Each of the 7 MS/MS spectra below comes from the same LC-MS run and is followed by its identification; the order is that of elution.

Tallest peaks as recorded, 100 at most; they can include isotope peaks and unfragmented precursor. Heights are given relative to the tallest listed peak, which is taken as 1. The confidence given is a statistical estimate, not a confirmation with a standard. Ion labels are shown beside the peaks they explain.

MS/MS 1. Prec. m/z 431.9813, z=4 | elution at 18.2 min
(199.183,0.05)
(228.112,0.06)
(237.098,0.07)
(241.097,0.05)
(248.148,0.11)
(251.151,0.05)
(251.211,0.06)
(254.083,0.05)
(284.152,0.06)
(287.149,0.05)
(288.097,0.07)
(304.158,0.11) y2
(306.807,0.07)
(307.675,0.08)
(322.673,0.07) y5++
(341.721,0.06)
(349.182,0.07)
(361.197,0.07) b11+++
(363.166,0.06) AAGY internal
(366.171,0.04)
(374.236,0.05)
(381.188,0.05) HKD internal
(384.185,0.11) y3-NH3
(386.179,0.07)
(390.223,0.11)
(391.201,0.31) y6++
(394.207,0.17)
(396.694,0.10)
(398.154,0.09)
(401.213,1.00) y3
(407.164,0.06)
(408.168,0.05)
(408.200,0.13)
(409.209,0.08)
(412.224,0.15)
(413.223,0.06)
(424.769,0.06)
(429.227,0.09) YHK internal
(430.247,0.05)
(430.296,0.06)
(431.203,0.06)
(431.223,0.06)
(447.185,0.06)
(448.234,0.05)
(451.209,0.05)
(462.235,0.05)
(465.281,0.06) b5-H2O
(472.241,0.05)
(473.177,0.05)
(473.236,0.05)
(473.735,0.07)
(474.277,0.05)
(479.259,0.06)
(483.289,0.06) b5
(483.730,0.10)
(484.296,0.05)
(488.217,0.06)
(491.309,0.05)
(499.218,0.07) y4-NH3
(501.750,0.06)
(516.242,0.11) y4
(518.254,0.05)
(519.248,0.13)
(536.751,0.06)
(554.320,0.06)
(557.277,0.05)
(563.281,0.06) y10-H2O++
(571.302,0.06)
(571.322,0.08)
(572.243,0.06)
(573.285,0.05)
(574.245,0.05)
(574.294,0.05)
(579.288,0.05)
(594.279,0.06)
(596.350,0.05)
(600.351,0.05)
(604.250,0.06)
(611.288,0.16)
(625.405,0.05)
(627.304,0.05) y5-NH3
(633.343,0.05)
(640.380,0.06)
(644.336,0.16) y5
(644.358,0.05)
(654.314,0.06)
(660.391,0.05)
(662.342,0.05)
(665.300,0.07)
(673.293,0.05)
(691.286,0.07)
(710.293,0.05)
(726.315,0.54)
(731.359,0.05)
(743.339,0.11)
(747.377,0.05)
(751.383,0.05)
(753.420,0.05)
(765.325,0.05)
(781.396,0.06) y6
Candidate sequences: {"VKGPTVAAGYHKDPER": "90%"}
Elemental formula: C76H121N23O23 | Calculated monoisotopic mass: 1723.9006 Da

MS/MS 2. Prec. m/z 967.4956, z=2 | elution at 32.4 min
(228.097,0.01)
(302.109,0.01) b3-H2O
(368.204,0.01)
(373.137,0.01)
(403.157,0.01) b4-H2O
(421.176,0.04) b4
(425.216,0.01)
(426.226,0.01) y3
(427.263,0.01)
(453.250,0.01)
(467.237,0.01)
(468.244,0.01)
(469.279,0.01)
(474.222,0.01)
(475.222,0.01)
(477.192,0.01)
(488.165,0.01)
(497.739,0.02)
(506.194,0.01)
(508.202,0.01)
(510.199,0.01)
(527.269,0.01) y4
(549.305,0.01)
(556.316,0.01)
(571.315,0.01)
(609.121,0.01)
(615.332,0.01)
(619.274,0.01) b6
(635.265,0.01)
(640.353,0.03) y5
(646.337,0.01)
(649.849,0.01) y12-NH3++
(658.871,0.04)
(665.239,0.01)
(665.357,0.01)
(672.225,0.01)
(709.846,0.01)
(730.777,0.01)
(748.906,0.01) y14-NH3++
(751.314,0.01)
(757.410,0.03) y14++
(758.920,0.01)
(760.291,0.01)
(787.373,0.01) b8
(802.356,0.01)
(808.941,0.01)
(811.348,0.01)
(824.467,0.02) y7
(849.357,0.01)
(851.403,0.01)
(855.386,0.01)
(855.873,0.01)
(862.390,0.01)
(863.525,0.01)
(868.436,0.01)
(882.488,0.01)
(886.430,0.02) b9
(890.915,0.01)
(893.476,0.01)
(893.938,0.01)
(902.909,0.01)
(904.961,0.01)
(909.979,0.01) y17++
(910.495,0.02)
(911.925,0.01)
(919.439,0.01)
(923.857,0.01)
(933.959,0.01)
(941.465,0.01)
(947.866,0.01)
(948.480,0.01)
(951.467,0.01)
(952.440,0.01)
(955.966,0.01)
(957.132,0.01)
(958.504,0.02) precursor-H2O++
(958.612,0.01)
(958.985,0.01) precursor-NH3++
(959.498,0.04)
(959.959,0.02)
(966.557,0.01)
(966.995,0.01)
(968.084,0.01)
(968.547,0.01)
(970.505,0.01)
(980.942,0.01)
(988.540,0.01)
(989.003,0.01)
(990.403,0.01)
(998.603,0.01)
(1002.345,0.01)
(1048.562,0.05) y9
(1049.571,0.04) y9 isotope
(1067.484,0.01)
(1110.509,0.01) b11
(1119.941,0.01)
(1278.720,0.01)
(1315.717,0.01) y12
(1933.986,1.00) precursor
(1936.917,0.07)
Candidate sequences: {"DGFTPTPAVSHAILTHNR": "90%"}
Elemental formula: C85H132N26O26 | Calculated monoisotopic mass: 1932.9806 Da

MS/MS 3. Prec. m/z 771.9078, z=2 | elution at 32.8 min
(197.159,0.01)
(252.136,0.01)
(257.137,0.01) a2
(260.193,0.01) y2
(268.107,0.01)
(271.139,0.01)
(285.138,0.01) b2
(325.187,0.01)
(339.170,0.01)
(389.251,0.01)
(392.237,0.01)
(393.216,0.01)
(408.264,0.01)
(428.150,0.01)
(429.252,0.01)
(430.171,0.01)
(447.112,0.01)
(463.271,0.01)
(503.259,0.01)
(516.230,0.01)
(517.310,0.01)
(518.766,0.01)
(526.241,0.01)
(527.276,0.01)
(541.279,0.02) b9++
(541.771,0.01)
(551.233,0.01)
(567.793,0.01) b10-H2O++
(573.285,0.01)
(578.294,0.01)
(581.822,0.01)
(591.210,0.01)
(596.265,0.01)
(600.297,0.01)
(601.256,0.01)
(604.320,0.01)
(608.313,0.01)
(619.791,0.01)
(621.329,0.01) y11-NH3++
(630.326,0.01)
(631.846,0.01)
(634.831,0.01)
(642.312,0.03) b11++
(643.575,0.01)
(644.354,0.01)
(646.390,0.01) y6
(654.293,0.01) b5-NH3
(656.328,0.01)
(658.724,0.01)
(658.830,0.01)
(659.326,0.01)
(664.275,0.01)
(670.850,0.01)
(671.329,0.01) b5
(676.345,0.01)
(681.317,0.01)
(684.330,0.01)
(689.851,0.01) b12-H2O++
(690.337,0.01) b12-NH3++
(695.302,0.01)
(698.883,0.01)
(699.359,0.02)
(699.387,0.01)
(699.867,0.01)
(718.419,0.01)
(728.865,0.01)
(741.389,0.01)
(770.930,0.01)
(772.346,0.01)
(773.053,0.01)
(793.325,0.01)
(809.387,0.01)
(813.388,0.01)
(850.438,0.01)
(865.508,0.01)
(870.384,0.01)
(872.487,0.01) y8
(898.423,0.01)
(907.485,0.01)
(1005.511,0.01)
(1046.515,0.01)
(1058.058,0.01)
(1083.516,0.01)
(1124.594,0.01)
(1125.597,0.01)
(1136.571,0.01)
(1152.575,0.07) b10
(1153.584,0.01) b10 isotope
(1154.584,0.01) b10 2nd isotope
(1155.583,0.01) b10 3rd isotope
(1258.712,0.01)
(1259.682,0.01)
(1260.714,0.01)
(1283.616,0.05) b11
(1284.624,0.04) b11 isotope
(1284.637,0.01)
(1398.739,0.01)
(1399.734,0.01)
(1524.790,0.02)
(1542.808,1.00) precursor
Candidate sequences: {"FHTERPEALAMLK": "90%"}
Elemental formula: C69H111N19O19S | Calculated monoisotopic mass: 1541.8024 Da

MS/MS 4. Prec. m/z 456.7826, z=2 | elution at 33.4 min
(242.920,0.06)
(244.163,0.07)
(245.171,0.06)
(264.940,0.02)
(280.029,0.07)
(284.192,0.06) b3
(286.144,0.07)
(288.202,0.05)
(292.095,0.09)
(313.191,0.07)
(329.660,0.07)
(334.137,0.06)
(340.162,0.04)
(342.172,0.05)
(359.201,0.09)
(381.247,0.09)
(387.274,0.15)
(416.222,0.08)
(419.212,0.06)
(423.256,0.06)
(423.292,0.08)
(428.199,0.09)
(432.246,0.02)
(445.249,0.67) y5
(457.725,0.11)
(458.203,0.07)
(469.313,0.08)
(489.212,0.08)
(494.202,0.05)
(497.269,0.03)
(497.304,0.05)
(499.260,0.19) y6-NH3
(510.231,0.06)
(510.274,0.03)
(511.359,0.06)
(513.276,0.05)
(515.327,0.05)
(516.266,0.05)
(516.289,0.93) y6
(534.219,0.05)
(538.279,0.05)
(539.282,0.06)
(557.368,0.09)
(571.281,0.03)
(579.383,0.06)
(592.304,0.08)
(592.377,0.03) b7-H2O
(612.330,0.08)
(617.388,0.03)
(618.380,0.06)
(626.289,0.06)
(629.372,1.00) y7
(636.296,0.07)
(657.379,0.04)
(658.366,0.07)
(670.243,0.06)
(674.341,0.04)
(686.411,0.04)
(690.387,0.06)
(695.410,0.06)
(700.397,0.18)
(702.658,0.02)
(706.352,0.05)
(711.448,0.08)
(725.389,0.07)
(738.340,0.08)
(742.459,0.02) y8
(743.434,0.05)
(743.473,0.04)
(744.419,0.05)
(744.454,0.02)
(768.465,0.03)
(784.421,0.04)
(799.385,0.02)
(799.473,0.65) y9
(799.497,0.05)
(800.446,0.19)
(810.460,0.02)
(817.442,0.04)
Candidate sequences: {"LGLLAAAGAR": "99%"}
Elemental formula: C40H73N13O11 | Calculated monoisotopic mass: 911.5553 Da

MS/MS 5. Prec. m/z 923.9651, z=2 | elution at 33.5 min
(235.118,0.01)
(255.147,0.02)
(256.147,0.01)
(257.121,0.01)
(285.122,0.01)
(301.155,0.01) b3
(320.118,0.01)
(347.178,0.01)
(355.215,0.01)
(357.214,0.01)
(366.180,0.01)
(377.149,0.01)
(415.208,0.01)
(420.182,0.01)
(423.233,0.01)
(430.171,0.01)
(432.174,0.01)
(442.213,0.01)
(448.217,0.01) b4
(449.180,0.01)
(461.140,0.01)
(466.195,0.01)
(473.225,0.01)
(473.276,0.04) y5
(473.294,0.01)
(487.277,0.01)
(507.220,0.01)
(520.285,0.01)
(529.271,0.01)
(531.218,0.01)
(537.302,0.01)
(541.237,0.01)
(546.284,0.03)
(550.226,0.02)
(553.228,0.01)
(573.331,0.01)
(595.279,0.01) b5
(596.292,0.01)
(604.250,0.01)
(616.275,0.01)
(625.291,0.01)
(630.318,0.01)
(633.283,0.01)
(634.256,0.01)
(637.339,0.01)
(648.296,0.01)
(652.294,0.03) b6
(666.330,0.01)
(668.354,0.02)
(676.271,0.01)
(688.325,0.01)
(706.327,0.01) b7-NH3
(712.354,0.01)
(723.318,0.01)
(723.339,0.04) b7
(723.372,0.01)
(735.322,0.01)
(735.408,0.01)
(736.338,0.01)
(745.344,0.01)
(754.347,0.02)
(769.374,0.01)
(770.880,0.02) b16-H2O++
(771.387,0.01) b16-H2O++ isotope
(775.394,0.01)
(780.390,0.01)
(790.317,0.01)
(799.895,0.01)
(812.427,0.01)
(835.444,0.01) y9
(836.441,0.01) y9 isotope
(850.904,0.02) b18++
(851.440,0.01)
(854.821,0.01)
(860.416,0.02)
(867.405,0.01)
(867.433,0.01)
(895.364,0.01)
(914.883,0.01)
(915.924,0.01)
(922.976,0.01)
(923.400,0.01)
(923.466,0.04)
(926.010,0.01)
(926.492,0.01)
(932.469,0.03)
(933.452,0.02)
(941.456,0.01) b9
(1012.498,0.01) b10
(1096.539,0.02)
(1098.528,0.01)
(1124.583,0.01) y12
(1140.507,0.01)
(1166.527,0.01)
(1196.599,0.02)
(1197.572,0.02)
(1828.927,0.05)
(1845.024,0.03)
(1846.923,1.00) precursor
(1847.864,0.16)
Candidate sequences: {"KGDFFGAAFAPAGHPSAAK": "90%"}
Elemental formula: C86H123N23O23 | Calculated monoisotopic mass: 1845.9162 Da

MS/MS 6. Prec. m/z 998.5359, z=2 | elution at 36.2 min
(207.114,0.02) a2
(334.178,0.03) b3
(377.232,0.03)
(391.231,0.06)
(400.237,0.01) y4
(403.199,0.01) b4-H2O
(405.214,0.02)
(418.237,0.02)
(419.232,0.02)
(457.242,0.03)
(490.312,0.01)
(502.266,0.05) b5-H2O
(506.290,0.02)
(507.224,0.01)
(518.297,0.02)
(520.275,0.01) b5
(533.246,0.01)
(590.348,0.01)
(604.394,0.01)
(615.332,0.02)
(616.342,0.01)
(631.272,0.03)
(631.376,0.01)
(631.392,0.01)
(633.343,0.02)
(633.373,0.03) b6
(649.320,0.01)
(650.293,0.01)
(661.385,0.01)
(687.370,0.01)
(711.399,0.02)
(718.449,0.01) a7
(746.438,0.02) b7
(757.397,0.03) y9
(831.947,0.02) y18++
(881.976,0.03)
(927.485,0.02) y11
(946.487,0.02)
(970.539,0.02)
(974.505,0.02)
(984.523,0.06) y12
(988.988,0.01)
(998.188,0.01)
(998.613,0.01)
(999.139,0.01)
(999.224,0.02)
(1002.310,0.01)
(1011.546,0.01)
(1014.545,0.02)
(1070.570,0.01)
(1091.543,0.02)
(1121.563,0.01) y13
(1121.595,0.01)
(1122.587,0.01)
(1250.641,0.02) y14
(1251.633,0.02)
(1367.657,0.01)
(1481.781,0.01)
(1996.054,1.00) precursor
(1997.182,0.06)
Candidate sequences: {"YAVSVIIEHGGLGGATAGAPR": "90%"}
Elemental formula: C88H142N26O27 | Calculated monoisotopic mass: 1995.0538 Da

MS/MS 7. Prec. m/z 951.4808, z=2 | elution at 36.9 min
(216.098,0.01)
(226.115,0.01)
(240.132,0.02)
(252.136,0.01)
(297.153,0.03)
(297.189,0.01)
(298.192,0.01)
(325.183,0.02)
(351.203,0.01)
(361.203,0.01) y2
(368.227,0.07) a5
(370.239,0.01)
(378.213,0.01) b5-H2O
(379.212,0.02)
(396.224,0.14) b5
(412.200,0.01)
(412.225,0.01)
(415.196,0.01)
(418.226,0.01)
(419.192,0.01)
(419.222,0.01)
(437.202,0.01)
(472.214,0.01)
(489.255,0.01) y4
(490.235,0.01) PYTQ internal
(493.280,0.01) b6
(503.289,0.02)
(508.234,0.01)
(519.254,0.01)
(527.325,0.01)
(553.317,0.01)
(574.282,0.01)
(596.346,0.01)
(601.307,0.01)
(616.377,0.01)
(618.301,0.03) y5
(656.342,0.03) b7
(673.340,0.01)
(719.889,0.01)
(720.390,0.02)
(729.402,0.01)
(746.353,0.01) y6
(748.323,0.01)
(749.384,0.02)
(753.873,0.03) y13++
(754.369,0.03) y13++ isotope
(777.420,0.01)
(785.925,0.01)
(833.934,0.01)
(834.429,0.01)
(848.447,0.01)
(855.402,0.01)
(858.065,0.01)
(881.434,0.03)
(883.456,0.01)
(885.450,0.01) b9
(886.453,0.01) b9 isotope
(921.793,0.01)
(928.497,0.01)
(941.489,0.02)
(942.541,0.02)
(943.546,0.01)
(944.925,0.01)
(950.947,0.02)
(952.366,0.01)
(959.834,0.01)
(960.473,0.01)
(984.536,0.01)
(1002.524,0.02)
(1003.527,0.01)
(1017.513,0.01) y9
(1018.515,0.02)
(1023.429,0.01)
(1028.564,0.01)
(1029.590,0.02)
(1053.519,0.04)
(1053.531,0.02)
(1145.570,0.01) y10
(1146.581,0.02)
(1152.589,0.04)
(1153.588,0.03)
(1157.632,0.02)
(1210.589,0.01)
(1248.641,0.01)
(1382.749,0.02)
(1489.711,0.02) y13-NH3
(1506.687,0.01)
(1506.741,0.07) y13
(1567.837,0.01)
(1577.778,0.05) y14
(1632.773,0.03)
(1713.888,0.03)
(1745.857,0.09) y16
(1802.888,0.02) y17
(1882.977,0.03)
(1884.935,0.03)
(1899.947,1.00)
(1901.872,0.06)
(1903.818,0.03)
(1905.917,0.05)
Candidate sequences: {"VGPAAPYTQSIAQEAGWR": "90%"}
Elemental formula: C85H128N24O26 | Calculated monoisotopic mass: 1900.9432 Da

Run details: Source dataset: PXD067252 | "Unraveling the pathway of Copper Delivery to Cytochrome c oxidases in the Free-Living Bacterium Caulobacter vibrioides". Sample: Caulobacter vibrioides NA1000. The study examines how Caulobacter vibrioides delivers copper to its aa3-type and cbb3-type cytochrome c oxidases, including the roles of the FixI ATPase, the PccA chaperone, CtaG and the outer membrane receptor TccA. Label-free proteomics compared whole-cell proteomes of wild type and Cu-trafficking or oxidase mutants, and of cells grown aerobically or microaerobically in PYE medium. Sample details: strain: NA1000; material: whole cells. Digested with trypsin. Instrument of acquisition: timsTOF Pro.